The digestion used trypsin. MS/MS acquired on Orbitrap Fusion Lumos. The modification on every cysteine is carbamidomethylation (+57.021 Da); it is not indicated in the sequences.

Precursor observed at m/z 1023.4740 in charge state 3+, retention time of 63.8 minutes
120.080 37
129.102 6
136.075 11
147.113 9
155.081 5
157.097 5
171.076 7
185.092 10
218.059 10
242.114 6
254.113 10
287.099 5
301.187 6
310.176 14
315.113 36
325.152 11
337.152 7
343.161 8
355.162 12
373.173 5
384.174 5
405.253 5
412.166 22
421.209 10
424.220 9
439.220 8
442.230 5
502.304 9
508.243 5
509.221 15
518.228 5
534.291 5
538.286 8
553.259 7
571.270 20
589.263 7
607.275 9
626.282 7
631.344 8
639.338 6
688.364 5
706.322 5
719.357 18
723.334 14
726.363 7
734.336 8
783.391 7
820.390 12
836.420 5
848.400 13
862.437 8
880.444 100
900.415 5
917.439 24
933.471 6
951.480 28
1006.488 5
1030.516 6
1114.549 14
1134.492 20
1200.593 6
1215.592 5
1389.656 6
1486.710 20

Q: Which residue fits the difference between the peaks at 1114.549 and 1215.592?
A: Taking the difference yields 101.043, in agreement with threonine (T), residue mass 101.048.

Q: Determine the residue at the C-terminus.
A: K, that is, lysine.

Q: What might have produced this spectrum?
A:
1. CGPPPPIENGDITSFPSSTYAPGSTVEYK (firm)

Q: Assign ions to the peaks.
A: 120.080 is imm F; 129.102 is y(1)-H2O; 136.075 is imm Y; 147.113 is y(1); 155.081 is GP internal; 157.097 is PS-CO internal; 185.092 is PS internal; 218.059 is b(2); 242.114 is PGS internal; 287.099 is NGD internal; 310.176 is y(2); 315.113 is b(3); 343.161 is PGST internal; 373.173 is PSST internal; 384.174 is a(4); 405.253 is PPPI internal; 412.166 is b(4); 421.209 is y(3)-H2O; 439.220 is y(3); 442.230 is PGSTV internal; 502.304 is PPPPI internal; 509.221 is b(5); 534.291 is PPPIE internal; 538.286 is y(4); 571.270 is PGSTVE internal; 607.275 is PSSTYA internal; 626.282 is PIENGD internal; 631.344 is PPPPIE internal; 639.338 is y(5); 719.357 is b(7); 726.363 is y(6); 783.391 is y(7); 848.400 is b(8); 862.437 is y(8)-H2O; 880.444 is y(8); 933.471 is y(9)-H2O; 951.480 is y(9); 1114.549 is y(10); 1134.492 is b(11); 1215.592 is y(11); 1389.656 is y(13); 1486.710 is y(14)

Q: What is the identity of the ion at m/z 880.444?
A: The m/z 880.444 peak is y(8), meaning the last 8 residues (PGSTVEYK), charge 1+.